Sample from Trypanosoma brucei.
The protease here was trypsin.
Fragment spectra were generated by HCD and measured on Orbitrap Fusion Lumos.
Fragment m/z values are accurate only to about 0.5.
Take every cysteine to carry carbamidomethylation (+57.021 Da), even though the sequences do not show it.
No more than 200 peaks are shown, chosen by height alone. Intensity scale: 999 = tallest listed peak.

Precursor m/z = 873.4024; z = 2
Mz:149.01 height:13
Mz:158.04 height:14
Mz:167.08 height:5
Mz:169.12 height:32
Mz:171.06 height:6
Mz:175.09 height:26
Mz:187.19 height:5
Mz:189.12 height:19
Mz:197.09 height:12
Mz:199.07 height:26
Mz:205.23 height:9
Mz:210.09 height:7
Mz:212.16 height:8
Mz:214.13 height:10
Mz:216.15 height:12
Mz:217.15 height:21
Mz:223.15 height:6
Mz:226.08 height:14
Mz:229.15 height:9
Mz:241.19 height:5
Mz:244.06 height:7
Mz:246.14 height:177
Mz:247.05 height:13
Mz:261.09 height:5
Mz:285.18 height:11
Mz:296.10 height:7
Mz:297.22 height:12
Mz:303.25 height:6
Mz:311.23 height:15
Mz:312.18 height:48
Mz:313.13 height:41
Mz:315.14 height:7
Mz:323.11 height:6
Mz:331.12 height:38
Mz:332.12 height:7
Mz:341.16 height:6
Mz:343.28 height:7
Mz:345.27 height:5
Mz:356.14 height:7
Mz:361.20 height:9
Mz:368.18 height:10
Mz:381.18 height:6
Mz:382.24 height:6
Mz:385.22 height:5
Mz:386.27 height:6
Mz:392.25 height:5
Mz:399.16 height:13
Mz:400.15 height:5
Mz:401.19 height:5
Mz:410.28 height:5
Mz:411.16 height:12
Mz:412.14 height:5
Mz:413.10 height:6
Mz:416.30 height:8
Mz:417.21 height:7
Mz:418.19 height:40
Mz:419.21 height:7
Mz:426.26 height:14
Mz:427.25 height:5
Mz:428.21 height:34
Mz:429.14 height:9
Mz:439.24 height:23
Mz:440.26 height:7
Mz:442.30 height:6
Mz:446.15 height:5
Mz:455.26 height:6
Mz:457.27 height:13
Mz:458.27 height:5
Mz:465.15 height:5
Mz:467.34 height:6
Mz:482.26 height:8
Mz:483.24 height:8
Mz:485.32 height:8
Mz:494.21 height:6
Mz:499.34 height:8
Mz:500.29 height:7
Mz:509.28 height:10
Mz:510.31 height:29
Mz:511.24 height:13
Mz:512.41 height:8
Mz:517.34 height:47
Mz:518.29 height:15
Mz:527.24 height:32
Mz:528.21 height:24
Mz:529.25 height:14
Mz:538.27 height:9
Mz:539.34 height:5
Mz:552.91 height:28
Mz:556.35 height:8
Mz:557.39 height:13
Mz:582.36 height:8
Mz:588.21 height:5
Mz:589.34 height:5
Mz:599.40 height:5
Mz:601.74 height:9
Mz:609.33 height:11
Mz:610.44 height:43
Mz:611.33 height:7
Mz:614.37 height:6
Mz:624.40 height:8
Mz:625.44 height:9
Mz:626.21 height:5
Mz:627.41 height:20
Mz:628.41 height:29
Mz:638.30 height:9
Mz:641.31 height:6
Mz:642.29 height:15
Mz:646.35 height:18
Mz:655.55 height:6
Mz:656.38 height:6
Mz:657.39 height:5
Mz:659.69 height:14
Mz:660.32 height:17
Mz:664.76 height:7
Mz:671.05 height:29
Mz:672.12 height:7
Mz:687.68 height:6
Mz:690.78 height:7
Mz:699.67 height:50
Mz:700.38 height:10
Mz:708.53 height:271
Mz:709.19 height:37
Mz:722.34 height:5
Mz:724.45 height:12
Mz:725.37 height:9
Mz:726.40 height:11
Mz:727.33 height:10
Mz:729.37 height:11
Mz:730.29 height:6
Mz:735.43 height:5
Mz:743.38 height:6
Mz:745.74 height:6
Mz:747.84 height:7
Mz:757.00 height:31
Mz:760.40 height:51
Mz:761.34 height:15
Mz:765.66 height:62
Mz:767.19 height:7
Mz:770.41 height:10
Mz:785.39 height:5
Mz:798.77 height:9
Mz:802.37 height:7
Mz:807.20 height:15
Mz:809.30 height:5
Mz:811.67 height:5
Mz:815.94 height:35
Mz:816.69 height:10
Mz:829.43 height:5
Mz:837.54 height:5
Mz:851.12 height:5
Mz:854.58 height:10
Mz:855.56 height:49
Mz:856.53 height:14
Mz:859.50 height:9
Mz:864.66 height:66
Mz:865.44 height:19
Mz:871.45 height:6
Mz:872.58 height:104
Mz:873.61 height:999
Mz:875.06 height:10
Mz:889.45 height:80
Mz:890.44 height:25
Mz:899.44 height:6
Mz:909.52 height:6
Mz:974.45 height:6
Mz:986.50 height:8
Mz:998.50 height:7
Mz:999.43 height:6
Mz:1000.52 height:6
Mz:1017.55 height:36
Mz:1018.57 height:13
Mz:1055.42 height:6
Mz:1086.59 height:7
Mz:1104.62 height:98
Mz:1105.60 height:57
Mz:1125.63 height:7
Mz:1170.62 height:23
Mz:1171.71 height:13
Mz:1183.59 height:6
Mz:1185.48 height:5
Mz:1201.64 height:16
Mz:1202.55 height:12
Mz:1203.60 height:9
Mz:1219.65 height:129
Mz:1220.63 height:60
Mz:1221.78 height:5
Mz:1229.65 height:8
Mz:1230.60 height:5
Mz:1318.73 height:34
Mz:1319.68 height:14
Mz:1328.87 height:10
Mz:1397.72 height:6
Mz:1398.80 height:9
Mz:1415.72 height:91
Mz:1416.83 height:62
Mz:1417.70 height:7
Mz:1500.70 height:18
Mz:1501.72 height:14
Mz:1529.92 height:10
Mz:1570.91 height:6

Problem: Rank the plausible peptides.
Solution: DTNPVDSKENEVGDAR
ID confidence: secure, 99%
Other possibilities: none found

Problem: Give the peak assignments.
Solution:
ion	m/z
y1	175.09
y2	246.14
y3	361.20
y4	418.19
y5	517.34
y6	646.35
y7	760.40
y8	889.45
y9	1017.55
y10	1104.62
y10++	552.91
y11	1219.65
y11++	610.44
y12	1318.73
y13	1415.72
y13++	708.53
y14++	765.66
y15++	815.94
b2	217.15
b3	331.12
b4	428.21
b5	527.24
b6	642.29
b7	729.37
b9	986.50
b11	1229.65
b14	1500.70
y2-NH3	229.15
y6-H2O	628.41
y7-NH3	743.38
y9-NH3	1000.52
y10-H2O	1086.59
y13-H2O	1397.72
b2-H2O	199.07
b4-NH3	411.16
b5-NH3	510.31
b6-H2O	624.40
a2	189.12
a3	303.25
a6	614.37
prec-H2O++	864.66
y4 M+1	419.21
b4 M+1	429.14
b5-NH3 M+1	511.24
y5 M+1	518.29
b7 M+1	730.29
y7 M+1	761.34
y8 M+1	890.44
y9 M+1	1018.57
y10 M+1	1105.60
y11 M+1	1220.63
b11 M+1	1230.60
y12 M+1	1319.68
y13 M+1	1416.83
b14 M+1	1501.72

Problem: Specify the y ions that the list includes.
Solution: y1, y2, y3, y4, y5, y6, y7, y8, y9, y10, y11, y12, y13, y14 and y15.

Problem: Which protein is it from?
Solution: Uncharacterized protein (Tb08.26N11.110, Q582A8), residues 317 to 332.

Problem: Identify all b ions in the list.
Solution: b2, b3, b4, b5, b6, b7, b9, b11 and b14.